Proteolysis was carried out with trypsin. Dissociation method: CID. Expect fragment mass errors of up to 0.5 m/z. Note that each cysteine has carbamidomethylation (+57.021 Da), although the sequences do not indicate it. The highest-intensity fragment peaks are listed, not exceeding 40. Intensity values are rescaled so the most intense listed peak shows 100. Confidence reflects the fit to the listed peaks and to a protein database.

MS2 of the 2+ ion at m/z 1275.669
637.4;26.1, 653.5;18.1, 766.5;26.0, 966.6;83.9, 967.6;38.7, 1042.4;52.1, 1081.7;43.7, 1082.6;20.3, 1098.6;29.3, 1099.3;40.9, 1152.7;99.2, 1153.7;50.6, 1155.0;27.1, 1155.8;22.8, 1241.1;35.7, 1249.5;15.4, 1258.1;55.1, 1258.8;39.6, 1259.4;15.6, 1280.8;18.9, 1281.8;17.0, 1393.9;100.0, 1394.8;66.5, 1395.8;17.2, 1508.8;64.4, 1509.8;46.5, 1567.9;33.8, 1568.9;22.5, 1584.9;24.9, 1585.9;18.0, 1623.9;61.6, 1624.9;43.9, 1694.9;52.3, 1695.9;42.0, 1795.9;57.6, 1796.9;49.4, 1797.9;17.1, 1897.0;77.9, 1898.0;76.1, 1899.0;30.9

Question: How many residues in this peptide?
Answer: The peptide is 22 residues long.

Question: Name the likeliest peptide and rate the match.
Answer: QLILWTTADDLKADAEIMTVFR (prob. 99%)

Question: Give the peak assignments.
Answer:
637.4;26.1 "b5-NH3", 653.5;18.1 "y5", 766.5;26.0 "y6", 966.6;83.9 "y8", 967.6;38.7 "y8 iso1", 1042.4;52.1 "y18++", 1081.7;43.7 "y9", 1082.6;20.3 "y9 iso1", 1098.6;29.3 "y19++", 1099.3;40.9 "n/a", 1152.7;99.2 "y10", 1153.7;50.6 "y10 iso1", 1155.0;27.1 "y20++", 1155.8;22.8 "n/a", 1241.1;35.7 "n/a", 1249.5;15.4 "n/a", 1258.1;55.1 "n/a", 1258.8;39.6 "n/a", 1259.4;15.6 "n/a", 1280.8;18.9 "y11", 1281.8;17.0 "y11 iso1", 1393.9;100.0 "y12", 1394.8;66.5 "y12 iso1", 1395.8;17.2 "n/a", 1508.8;64.4 "y13", 1509.8;46.5 "y13 iso1", 1567.9;33.8 "b14-NH3", 1568.9;22.5 "b14-NH3 iso1", 1584.9;24.9 "b14", 1585.9;18.0 "b14 iso1", 1623.9;61.6 "y14", 1624.9;43.9 "y14 iso1", 1694.9;52.3 "y15", 1695.9;42.0 "y15 iso1", 1795.9;57.6 "y16", 1796.9;49.4 "y16 iso1", 1797.9;17.1 "n/a", 1897.0;77.9 "y17", 1898.0;76.1 "n/a", 1899.0;30.9 "n/a"

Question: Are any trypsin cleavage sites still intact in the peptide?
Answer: 1, on the C-terminal side of K12.

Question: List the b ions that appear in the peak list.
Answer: b14.

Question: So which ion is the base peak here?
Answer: m/z 1393.9 = y12; the last 12 residues (LKADAEIMTVFR), charge 1+.

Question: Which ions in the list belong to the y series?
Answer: y5, y6, y8, y9, y10, y11, y12, y13, y14, y15, y16, y17, y18, y19 and y20.